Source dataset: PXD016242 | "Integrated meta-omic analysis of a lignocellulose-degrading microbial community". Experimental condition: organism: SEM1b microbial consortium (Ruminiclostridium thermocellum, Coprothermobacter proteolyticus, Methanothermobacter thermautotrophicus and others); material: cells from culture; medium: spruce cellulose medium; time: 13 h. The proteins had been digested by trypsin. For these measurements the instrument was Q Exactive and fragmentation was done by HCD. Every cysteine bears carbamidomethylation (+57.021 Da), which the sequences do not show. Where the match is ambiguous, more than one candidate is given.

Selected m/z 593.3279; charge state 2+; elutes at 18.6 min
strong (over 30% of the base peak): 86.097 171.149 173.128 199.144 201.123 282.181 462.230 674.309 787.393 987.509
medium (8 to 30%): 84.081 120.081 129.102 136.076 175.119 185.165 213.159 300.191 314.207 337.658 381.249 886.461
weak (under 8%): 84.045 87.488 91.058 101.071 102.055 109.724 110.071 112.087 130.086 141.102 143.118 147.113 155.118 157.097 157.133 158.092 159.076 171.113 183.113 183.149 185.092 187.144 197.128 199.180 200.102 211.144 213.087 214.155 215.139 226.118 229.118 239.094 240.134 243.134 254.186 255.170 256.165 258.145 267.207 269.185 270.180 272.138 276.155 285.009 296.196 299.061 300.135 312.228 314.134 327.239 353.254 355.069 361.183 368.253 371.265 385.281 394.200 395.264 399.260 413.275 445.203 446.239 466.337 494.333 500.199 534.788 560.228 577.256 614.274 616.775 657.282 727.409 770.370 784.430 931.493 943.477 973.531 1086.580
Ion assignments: 175.119 -> y1+, 361.183 -> y3+, 462.230 -> y4+, 577.256 -> y5+, 674.309 -> y6+, 337.658 -> y6++, 787.393 -> y7+, 394.200 -> y7++, 886.461 -> y8+, 987.509 -> y9+, 1086.580 -> y10+, 199.144 -> b2+, 300.191 -> b3+, 399.260 -> b4+, 158.092 -> y1-NH3+, 445.203 -> y4-NH3+, 560.228 -> y5-NH3+, 657.282 -> y6-NH3+, 770.370 -> y7-NH3+, 534.788 -> y10-H2O++, 282.181 -> b3-H2O+, 381.249 -> b4-H2O+, 494.333 -> b5-H2O+, 171.149 -> a2+, 371.265 -> a4+, 159.076 -> TG internal, 173.128 -> VT-CO internal, 183.113 -> VT-H2O internal, 183.149 -> LP-CO internal, 185.092 -> PD-CO internal, 185.165 -> VL-CO internal, 201.123 -> VT internal, 211.144 -> LP internal, 213.087 -> PD internal, 213.159 -> VL internal, 296.196 -> TVL-H2O internal, 314.134 -> PDT internal, 314.207 -> TVL internal, 413.275 -> VTVL internal, 500.199 -> PDTGE internal, 84.045 -> imm. E-H2O, 86.097 -> imm. L/I, 102.055 -> imm. E, 112.087 -> imm. R-NH3
Proposed peptides:
1) VVTVLPDTGER, probability 0.99
Elemental formula: C51H88N14O18
Theoretical neutral mass: 1184.6401 Da
Precursor mass error: +1.0 ppm
Cleavages seen: 9 of 10
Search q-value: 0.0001
Protein match: Cysteine synthase (SAMN05660923_02236, A0A1H3BEU2)
Residues: 285-295
Taxon: Tepidimicrobium xylanilyticum
Precursor neutral mass: 1184.641 Da